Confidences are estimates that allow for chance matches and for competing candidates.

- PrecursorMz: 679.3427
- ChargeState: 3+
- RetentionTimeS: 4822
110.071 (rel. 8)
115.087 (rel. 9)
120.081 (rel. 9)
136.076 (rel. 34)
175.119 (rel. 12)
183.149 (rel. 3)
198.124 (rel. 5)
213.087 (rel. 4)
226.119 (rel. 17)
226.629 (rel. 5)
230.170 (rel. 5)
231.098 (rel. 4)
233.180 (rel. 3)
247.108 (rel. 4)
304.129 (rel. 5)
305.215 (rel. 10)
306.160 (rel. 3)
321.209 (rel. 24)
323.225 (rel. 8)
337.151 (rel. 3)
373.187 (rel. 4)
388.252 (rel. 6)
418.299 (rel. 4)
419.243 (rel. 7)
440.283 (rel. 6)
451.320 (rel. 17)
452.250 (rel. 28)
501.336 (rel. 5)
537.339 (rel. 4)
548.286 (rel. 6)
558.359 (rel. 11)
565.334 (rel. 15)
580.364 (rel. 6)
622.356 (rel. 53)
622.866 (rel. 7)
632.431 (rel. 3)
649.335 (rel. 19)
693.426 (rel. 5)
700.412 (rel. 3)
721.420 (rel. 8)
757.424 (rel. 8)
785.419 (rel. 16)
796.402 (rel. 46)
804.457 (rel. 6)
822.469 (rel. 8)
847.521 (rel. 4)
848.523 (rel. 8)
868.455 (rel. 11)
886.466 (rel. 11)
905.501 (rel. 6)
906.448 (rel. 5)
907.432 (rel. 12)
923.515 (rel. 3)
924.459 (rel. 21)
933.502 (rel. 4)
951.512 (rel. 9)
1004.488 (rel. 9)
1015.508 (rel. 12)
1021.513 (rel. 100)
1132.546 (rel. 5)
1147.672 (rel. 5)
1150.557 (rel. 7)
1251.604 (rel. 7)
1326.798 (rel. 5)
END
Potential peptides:
#1 [TMTpro]-M[Oxidation]LGYTEPQFTELMR, probability 99%
Elemental formula: C84[13C]7H143N19[15N]2O27S2
Calculated monoisotopic mass: 2035.0079 Da
Precursor error: -0.8 ppm
Intensity explained: 75%
Precursor neutral mass: 2035.006 Da
Specificity: one end was not made by the enzyme
Stretches of unproven order: none
Peak labels: 120.081 = immonium F; 136.076 = immonium Y; 175.119 = y1; 198.124 = internal PQ-CO; 213.087 = internal TE-H2O; 226.119 = internal PQ; 231.098 = internal TE; 305.215 = whole tag; 306.160 = y2; 373.187 = internal PQF; 419.243 = y3; 452.250 = b1; 501.336 = b2-CH4SO; 537.339 = a2; 548.286 = y4; 558.359 = b3-CH4SO; 565.334 = b2; 622.356 = b3; 649.335 = y5; 721.420 = b4-CH4SO; 757.424 = a4; 785.419 = b4; 796.402 = y6; 822.469 = b5-CH4SO; 868.455 = b5-H2O; 886.466 = b5; 906.448 = y7-H2O; 907.432 = y7-NH3; 924.459 = y7; 951.512 = b6-CH4SO; 1004.488 = y8-NH3; 1015.508 = b6; 1021.513 = y8; 1132.546 = y9-H2O; 1150.557 = y9; 1251.604 = y10

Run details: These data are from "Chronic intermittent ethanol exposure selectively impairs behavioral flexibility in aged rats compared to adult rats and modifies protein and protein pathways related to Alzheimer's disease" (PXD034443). Derived from Rattus norvegicus. Protease for the digest: trypsin. Instrument: Q Exactive HF.